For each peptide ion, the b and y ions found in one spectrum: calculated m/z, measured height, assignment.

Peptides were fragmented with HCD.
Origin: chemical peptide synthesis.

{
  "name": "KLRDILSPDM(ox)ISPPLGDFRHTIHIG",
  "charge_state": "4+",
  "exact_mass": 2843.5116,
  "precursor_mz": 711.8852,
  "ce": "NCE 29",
  "mzs": [189.123, 242.186, 326.182, 370.245, 413.761, 439.266, 462.287, 487.265, 490.775, 513.314, 519.801, 593.318, 622.333, 633.341, 649.860, 671.356, 673.675, 677.373, 681.867, 693.376, 702.686, 730.394, 739.482, 773.910, 826.515, 830.452, 840.453, 903.970, 961.483, 1010.009, 1038.594, 1185.630, 1362.728],
  "intensities": [11, 2, 19, 4, 7, 5, 5, 12, 21, 7, 21, 39, 5, 4, 16, 4, 25, 4, 23, 32, 5, 100, 14, 56, 25, 14, 4, 5, 4, 4, 9, 5, 2],
  "assignment": ["y2", "b2", "y3", "b6++", "b7++", "y4", "b8++", "y13+++", "y8++", "b4", "b9++", "b10++", "b17+++", "y11++", "b11++", "b18+++", "y18+++", "y6", "y12++", "b12++", "y19+++", "y13++", "b6", "y14++", "b7", "y15++", "b22+++", "y16++", "y17++", "y18++", "b9", "b10", "y12"]
}

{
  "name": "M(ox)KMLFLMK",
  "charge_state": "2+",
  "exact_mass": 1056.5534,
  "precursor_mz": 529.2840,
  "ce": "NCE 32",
  "mzs": [147.113, 276.138, 278.153, 390.711, 391.237, 407.178, 455.766, 520.262, 538.306, 651.390, 667.331, 780.415, 782.430, 910.525, 911.455],
  "intensities": [75, 24, 58, 2, 24, 20, 11, 17, 30, 45, 27, 31, 100, 15, 9],
  "assignment": ["y1", "b2", "y2", "b6++", "y3", "b3", "y7++", "b4", "y4", "y5", "b5", "b6", "y6", "y7", "b7"]
}

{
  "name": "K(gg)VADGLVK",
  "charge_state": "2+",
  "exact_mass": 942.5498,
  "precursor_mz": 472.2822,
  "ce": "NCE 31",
  "mzs": [147.113, 246.181, 342.214, 413.251, 416.287, 528.278, 531.314, 585.299, 602.351, 698.383, 701.419, 797.452],
  "intensities": [26, 15, 8, 4, 17, 3, 10, 4, 100, 16, 35, 5],
  "assignment": ["y1", "y2", "b2", "b3", "y4", "b4", "y5", "b5", "y6", "b6", "y7", "b7"]
}

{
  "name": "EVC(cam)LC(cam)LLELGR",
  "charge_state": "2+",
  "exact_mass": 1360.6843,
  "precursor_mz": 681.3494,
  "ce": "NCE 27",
  "mzs": [175.119, 229.118, 232.140, 345.224, 389.149, 430.737, 474.267, 487.279, 502.233, 567.294, 587.351, 616.828, 662.264, 700.435, 775.348, 860.466, 888.432, 973.550, 1017.474, 1133.581],
  "intensities": [5, 15, 26, 25, 24, 3, 50, 3, 6, 38, 50, 2, 3, 45, 3, 100, 3, 44, 2, 41],
  "assignment": ["y1", "b2", "y2", "y3", "b3", "y7++", "y4", "y8++", "b4", "y9++", "y5", "y10++", "b5", "y6", "b6", "y7", "b7", "y8", "b8", "y9"]
}

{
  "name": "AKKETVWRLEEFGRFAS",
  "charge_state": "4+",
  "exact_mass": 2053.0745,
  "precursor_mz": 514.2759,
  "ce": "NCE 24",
  "mzs": [106.050, 329.200, 457.586, 537.278, 650.351, 685.875, 699.352],
  "intensities": [25, 50, 50, 75, 75, 75, 100],
  "assignment": ["y1", "b6++", "b11+++", "y5", "b16+++", "b11++", "y11++"]
}

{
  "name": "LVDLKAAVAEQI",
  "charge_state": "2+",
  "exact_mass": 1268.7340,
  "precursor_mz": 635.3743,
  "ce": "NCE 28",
  "mzs": [132.102, 213.160, 260.160, 328.187, 441.271, 505.798, 569.827, 711.440, 810.508, 881.545, 1010.588, 1057.589],
  "intensities": [26, 100, 55, 32, 21, 21, 27, 35, 52, 48, 65, 39],
  "assignment": ["y1", "b2", "y2", "b3", "b4", "b10++", "b11++", "b7", "b8", "b9", "b10", "y10"]
}

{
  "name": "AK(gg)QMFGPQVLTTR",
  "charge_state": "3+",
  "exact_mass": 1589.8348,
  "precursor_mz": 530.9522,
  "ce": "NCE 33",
  "mzs": [175.119, 276.167, 314.182, 377.214, 407.743, 442.241, 490.298, 573.281, 589.367, 717.425, 720.350, 777.371, 814.478, 871.500, 1002.483, 1018.568],
  "intensities": [15, 8, 13, 47, 27, 16, 100, 16, 89, 34, 14, 32, 16, 25, 12, 7],
  "assignment": ["y1", "y2", "b2", "y3", "y7++", "b3", "y4", "b4", "y5", "y6", "b5", "b6", "y7", "y8", "b8", "y9"]
}

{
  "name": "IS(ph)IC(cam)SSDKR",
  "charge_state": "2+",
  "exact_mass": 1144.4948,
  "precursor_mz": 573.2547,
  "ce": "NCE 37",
  "mzs": [175.119, 281.090, 296.656, 303.214, 376.671, 418.241, 433.213, 505.273, 592.305, 752.336, 865.420],
  "intensities": [27, 2, 2, 100, 24, 4, 1, 12, 56, 70, 7],
  "assignment": ["y1", "b2", "y5++", "y2", "y6++", "y3", "y7++", "y4", "y5", "y6", "y7"]
}